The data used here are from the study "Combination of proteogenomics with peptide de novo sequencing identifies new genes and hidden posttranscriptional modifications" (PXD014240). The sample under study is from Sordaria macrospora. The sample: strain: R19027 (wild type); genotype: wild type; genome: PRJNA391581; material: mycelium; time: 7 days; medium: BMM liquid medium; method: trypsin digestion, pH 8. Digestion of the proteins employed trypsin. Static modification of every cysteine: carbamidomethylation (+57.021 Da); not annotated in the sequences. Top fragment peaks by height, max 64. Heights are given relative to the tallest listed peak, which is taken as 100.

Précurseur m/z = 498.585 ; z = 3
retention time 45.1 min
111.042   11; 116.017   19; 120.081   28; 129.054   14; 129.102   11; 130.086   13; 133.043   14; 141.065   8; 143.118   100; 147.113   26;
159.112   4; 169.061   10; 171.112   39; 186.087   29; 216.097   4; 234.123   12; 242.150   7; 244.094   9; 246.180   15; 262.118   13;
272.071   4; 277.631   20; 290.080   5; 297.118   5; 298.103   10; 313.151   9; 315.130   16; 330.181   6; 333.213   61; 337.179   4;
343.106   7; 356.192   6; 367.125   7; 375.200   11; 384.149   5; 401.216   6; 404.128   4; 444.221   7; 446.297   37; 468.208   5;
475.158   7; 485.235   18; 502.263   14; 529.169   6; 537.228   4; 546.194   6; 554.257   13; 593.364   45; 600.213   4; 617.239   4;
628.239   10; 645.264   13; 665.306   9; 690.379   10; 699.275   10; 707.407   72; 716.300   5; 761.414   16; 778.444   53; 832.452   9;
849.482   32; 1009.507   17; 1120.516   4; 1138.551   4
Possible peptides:
  AVANECAANFISVK	very high, 99%
PTMs: only the fixed ones
Molecular formula: C64H104N18O21S
Monoisotopic mass: 1492.7344 Da
Backbone bonds with an ion: 12 of 13
Protein match: CDC48 protein (SMACR_00109, A0A8S8ZNS3)
Residues: 551-564
Neutral mass: 1492.733 Da
Labelled peaks: 143.118 -> a2; 707.407 -> y6; 333.213 -> y3; 778.444 -> y7; 593.364 -> y5; 171.112 -> b2; 446.297 -> y4; 849.482 -> y8; 186.087 -> AN internal; 120.081 -> immonium F; 147.113 -> y1; 485.235 -> b5; 1009.507 -> y9; 761.414 -> y7-17; 315.130 -> ANE internal; 246.180 -> y2; 133.043 -> immonium C(cam); 262.118 -> NF internal; 130.086 -> y1-17; 645.264 -> b6; 234.123 -> NF-28 internal; 375.200 -> NFI internal; 129.102 -> y1-18; 690.379 -> y6-17; 699.275 -> b7-17; 628.239 -> b6-17; 244.094 -> NE internal; 832.452 -> y8-17; 475.158 -> ANEC internal; 242.150 -> b3; 356.192 -> b4; 297.118 -> ANE-18 internal; 716.300 -> b7; 468.208 -> b5-17; 290.080 -> EC internal; 216.097 -> NE-28 internal; 1138.551 -> y10; 272.071 -> EC-18 internal